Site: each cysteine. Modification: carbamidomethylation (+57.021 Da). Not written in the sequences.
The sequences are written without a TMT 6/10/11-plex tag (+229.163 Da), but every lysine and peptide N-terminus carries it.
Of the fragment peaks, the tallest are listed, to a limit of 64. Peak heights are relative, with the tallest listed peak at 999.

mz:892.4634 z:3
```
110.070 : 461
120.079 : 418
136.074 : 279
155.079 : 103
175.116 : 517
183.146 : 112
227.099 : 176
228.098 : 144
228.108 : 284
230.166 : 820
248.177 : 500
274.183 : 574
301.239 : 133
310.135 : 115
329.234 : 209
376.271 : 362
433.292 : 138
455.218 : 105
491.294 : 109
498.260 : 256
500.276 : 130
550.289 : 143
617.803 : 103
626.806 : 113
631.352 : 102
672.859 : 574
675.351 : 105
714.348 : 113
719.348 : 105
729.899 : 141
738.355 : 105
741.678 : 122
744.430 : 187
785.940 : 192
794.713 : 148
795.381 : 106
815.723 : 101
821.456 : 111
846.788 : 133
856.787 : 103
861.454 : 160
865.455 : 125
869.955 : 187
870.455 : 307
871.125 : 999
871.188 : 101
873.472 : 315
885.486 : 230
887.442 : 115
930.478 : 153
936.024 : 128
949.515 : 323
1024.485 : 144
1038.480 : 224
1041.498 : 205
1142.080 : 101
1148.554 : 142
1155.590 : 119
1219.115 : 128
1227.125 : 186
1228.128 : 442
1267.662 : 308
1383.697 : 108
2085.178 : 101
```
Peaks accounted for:
- y1 +R, 175.116
- y2 +V, 274.183
- y4 +PE, 500.276
- b1 +V, 329.234
- b4 +SNT, 631.352
- b5 +L, 744.430
- b6 +E, 873.472
- b10(2+), 672.859
- b12(2+) +LI, 785.940
- b13(2+) +A, 821.456
- b14(2+) +Q, 885.486
- b15(2+) +Q, 949.515
- y6-64, 714.348
- y9-64, 1041.498
- y11-64, 1267.662
- b8-17(2+), 550.289
- a1, 301.239
- parent-64(3+), 871.125
- tag ion, 230.166
Call: VSNTLESRLDLIAQQM[+15.9949]MPEVR
Estimated probability: 55%
Other possibilities: VSNTLESRLDLIAQQMM[+15.9949]PEVR (confidence 40%)
The fragments leave the site open.
Protein match: V-type proton ATPase subunit E 1 (Atp6v1e1, P50518) | Residues: 192-212

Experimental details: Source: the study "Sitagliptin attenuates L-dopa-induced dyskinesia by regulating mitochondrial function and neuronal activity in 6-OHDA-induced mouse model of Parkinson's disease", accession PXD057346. The sample was prepared from Mus musculus. Recorded for this sample: run type: fraction series; material: striatum; mixed conditions: vehicle + L-dopa and sitagliptin + L-dopa; fraction: fraction 11. Enzymatic digestion was performed using trypsin. Peptides were fragmented with HCD and the spectra were recorded on Orbitrap Exploris 240.